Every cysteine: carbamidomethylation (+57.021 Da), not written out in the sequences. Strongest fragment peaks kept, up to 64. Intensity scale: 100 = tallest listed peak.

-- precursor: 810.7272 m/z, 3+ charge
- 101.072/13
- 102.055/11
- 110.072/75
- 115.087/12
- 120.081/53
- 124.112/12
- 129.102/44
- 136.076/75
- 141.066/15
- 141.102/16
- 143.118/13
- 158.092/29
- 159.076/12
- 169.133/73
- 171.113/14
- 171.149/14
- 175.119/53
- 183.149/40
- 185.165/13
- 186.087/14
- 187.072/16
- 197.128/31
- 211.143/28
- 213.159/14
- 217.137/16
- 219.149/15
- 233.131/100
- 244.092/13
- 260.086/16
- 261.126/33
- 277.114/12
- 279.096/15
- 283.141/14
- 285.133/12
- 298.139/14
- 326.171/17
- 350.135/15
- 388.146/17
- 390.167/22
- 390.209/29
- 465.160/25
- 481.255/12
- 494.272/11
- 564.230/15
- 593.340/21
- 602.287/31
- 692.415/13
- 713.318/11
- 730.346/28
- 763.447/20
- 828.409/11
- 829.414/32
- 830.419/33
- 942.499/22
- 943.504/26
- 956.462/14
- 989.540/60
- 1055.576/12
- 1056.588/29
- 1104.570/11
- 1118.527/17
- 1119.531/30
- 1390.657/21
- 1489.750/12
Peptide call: M[Oxidation]IEAPVFHVNGDDPEAVVFATR [0.99]
Modified residues: oxidation on M1; Calculated mass: 2429.1685 Da; Mass error: -3.6 ppm; Bond coverage: 10 of 21; Protein: oxoglutarate dehydrogenase (succinyl-transferring) (sucA, A0ABR4RIU2); Observed mass: 2429.160 Da; Order taken from the database: M1-I2, A4-V9, N10-D12, P14-E15, F19-T21
Ions assigned: 102.055 -> imm. E, 110.072 -> imm. H, 120.081 -> imm. F, 158.092 -> y1-NH3, 175.119 -> y1, 197.128 -> b2-CH4SO, 233.131 -> a2, 261.126 -> b2, 298.139 -> int. EAP, 326.171 -> b3-CH4SO, 390.167 -> b3, 481.255 -> int. PVFH, 494.272 -> y4, 593.340 -> y5, 692.415 -> y6, 763.447 -> y7, 989.540 -> y9, 1104.570 -> y10, 1119.531 -> b21-H2O²⁺, 1390.657 -> y13

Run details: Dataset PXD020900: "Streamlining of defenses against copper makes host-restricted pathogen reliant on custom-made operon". Origin (species): Bordetella bronchiseptica. Proteins were digested with trypsin. The instrument used was Q Exactive.